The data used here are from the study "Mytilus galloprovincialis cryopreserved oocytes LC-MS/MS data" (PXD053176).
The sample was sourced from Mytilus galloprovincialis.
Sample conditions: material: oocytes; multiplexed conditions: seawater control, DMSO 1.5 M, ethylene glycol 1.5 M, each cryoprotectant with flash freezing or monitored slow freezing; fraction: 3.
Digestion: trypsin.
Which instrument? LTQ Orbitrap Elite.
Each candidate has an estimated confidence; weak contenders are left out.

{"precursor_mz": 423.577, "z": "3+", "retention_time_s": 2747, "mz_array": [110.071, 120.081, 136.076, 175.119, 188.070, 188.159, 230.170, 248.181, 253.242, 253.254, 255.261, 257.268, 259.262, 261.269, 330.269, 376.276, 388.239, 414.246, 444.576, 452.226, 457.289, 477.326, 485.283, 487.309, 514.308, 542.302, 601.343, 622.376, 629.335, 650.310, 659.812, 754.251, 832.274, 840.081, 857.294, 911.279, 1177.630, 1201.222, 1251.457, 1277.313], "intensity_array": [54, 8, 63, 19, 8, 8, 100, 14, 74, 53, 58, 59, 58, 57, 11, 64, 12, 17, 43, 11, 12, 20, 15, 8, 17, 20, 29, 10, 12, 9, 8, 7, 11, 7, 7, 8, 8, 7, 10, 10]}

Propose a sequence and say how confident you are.
RTVGAGSYTK[TMT6plex]
P(correct): 0.99

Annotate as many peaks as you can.
136.076	Y immonium
230.170	intact tag
376.276	y1+
414.246	b4+
457.289	a5+
477.326	y2+
485.283	b5+
514.308	a6+
542.302	b6+
601.343	a7+
622.376	y3-H2O+
629.335	b7+

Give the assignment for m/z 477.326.
m/z 477.326 is assigned as y2+, that is, the last 2 residues (TK), charge 1+.

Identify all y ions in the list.
y1 and y2.

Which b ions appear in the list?
b4, b5, b6 and b7.